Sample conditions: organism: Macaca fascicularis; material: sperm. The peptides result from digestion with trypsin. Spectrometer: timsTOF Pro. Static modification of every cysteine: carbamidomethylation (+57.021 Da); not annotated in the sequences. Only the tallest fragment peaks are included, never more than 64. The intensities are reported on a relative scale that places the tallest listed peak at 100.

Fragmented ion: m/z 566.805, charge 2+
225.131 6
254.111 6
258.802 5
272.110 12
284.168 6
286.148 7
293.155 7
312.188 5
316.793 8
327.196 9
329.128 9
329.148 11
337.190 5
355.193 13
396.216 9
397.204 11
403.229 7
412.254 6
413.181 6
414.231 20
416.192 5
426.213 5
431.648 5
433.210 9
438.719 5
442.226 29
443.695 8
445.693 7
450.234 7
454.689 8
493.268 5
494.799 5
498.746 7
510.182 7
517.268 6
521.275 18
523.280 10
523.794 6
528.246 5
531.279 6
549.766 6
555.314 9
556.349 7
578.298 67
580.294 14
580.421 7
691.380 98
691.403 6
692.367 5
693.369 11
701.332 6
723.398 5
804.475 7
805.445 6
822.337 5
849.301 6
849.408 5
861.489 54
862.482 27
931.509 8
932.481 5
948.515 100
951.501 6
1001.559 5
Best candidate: SPSGILGAFQR 0.99
PTMs: none
Molecular formula: C50H81N15O15
Monoisotopic mass: 1131.6037 Da
Share of listed intensity explained: 58%
Cleavages seen: 8 of 10
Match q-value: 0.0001
Neutral mass: 1131.595 Da
Annotated peaks: 948.515 (y9+), 691.380 (y6+), 578.298 (y5+), 861.489 (y8+), 442.226 (b5+), 414.231 (a5+), 521.275 (y4+), 355.193 (int PSGI), 329.148 (b4+), 523.280 (y10++), 433.210 (y3-NH3+), 555.314 (b6+), 931.509 (y9-NH3+), 286.148 (y2-NH3+), 450.234 (y3+), 804.475 (y7+), 254.111 (b3-H2O+)